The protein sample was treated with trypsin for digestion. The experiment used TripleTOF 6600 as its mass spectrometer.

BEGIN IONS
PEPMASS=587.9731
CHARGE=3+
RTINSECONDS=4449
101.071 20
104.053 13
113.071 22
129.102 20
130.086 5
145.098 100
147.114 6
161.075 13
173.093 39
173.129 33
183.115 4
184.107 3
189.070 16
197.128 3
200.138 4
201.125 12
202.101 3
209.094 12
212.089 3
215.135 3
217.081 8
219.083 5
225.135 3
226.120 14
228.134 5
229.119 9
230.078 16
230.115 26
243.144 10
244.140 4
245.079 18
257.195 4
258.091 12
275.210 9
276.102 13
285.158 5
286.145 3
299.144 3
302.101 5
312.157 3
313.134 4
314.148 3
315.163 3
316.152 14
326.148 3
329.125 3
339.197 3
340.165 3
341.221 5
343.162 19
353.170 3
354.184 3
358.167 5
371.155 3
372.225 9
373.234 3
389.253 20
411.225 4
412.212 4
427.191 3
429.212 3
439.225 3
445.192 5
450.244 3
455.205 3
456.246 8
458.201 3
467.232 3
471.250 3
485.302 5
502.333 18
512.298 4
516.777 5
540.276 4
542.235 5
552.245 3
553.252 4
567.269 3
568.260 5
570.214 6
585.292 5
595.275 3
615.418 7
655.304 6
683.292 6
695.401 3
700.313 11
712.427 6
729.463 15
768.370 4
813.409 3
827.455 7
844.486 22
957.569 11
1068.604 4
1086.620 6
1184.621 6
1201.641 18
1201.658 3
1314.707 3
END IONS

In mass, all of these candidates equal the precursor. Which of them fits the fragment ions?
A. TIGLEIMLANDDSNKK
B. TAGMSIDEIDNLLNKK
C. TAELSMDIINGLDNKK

(B)

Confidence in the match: 99%
Marked peaks: 104.053 = M immonium; 129.102 = y1-H2O; 130.086 = y1-NH3; 145.098 = a2; 147.114 = y1; 161.075 = int GM-CO; 173.093 = b2; 173.129 = int SI-CO; 183.115 = int SI-H2O; 189.070 = int GM; 200.138 = int NL-CO; 201.125 = int SI; 217.081 = int DE-CO; 228.134 = int NL; 229.119 = int ID; 230.078 = int DN; 230.115 = b3; 243.144 = int NK; 245.079 = int DE; 257.195 = y2-H2O; 258.091 = int GMS-H2O; 275.210 = y2; 276.102 = int GMS; 316.152 = int SID; 341.221 = int NLL; 343.162 = int IDN; 372.225 = y3-NH3; 389.253 = y3; 445.192 = int SIDE; 456.246 = int IDNL; 485.302 = y4-NH3; 502.333 = y4; 615.418 = y5; 712.427 = y6-NH3; 729.463 = y6; 827.455 = y7-NH3; 844.486 = y7; 957.569 = y8; 1068.604 = y9-H2O; 1086.620 = y9; 1184.621 = y10-NH3; 1201.641 = y10; 1314.707 = y11